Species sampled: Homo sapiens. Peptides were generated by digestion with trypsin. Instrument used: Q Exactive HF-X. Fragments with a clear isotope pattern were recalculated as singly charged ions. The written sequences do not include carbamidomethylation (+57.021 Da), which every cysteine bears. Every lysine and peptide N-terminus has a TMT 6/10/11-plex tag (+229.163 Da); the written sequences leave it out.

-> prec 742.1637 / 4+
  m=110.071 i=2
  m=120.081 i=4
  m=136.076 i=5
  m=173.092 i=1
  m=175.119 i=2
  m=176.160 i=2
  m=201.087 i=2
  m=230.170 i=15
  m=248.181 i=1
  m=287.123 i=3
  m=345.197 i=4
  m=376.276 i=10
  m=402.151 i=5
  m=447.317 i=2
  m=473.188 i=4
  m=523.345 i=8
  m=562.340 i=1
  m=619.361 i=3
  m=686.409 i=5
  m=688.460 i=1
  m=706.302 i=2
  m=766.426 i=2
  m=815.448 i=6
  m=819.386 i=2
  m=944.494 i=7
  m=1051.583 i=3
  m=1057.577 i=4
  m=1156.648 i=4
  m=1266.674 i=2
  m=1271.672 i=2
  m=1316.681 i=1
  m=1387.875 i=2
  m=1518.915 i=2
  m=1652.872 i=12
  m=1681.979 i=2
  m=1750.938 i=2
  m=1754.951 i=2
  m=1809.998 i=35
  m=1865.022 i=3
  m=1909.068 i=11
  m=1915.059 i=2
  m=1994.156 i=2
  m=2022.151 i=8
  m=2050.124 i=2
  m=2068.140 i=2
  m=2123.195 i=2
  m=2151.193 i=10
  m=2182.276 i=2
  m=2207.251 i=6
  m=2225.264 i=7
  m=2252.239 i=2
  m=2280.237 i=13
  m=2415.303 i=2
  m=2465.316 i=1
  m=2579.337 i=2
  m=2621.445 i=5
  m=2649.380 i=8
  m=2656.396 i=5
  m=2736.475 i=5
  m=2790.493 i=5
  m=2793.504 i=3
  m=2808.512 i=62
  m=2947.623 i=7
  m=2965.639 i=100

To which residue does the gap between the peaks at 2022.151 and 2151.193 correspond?
Gap 129.042: glutamate (E), residue mass 129.043.

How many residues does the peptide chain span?
A total of 17 residues.

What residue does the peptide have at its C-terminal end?
The residue is lysine (K).

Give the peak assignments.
{"imm. F": 120.081, "imm. Y": 136.076, "intact tag": 230.170, "b1": 345.197, "y1": 376.276, "y2": 523.345, "y3": 686.409, "y4": 815.448, "y5": 944.494, "b5": 1051.583, "y6": 1057.577, "y7": 1156.648, "b7": 1266.674, "y8": 1271.672, "b10": 1809.998, "b11": 1909.068, "y12": 1915.059, "a12": 1994.156, "b12": 2022.151, "a13": 2123.195, "b13": 2151.193, "a14": 2252.239, "b14": 2280.237, "y16": 2621.445, "parent": 2965.639}

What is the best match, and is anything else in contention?
1) DYGKESQAKDVIEEYFK (99%)